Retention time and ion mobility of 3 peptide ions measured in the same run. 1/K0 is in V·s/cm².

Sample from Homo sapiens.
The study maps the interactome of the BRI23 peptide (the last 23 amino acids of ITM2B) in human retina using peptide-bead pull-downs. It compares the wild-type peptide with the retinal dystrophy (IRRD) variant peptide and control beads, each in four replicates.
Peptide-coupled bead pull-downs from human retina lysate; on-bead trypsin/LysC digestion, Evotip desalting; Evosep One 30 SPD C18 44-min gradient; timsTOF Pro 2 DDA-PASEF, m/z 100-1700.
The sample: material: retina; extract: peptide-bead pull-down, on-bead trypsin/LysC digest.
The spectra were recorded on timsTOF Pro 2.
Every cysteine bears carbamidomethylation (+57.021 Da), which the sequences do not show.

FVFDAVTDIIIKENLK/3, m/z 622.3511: 42.3 min, 1/K0 0.883
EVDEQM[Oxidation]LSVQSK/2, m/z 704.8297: 18.8 min, 1/K0 0.953
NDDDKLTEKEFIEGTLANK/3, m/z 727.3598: 28.5 min, 1/K0 0.894